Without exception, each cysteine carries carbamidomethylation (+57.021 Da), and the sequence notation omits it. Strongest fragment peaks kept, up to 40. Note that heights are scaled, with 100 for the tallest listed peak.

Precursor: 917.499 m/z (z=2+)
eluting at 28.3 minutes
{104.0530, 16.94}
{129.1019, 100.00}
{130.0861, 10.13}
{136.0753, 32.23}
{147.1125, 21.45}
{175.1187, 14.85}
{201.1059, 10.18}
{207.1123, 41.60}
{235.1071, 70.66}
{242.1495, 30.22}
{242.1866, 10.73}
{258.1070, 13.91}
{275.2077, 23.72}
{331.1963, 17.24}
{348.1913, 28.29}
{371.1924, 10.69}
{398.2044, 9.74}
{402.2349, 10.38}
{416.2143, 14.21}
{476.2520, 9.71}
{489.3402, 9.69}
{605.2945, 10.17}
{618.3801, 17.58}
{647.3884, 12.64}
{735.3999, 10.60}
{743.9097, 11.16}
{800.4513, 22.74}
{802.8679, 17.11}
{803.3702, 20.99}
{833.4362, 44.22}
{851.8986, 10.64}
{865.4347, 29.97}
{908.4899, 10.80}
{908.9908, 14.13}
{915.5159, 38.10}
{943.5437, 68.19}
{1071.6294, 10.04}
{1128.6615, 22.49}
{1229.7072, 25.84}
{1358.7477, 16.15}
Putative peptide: AYLQETGKPLDETLKK
Estimated confidence: almost certain, 99%
Formula: C82H136N20O27; Calculated monoisotopic mass: 1832.9884 Da; Matched intensity: 73%; Bonds covered: 11 of 15; From protein: Annexin A1 (ANXA1, P04083); Neutral mass: 1832.983 Da
Assigned peaks: 129.1019: y1-H2O+, 235.1071: b2+, 943.5437: y8+, 207.1123: a2+, 136.0753: immonium Y, 242.1495: internal LQ, 348.1913: b3+, 1229.7072: y11+, 275.2077: y2+, 800.4513: y14++, 1128.6615: y10+, 147.1125: y1+, 618.3801: y5+, 1358.7477: y12+, 416.2143: internal ETGK, 908.9908: prec-NH3++, 258.1070: internal QE, 743.9097: y13++, 908.4899: prec-H2O++, 242.1866: internal LK, 371.1924: internal LQE, 735.3999: y13-NH3++, 605.2945: b5+, 130.0861: y1-NH3+, 1071.6294: y9+, 476.2520: b4+, 489.3402: y4+

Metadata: The sample was obtained from Homo sapiens. Sample details: run type: fraction series; strain: MHCC97H; material: cells; health: hepatocellular carcinoma; method: Q Exactive, data-dependent LC-MS/MS. Method used for fragmentation: HCD.